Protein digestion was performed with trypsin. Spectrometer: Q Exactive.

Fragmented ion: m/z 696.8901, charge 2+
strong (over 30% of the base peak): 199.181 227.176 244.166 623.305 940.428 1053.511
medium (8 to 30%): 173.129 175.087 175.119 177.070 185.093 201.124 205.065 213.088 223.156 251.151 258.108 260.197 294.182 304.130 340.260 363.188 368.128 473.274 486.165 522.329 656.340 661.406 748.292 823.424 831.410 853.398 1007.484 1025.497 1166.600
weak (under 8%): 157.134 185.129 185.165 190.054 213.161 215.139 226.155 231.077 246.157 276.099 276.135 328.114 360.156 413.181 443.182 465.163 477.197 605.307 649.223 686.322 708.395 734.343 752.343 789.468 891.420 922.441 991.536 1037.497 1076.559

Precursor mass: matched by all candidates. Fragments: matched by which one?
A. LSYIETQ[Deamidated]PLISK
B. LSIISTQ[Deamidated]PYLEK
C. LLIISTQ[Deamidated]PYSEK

C - LLIISTQ[Deamidated]PYSEK. Series b and y, matched ions: 1 for A, 1 for B and 9 for C.

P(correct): 99%
Interpreted peaks: 173.129 [internal-IS-CO]; 199.181 [a2]; 201.124 [internal-IS]; 227.176 [b2]; 340.260 [b3]; 363.188 [y3]; 477.197 [internal-Q[Deamidated]PYS]; 623.305 [y5]; 734.343 [y6-H2O]; 752.343 [y6]; 853.398 [y7]; 940.428 [y8]; 1053.511 [y9]; 1166.600 [y10]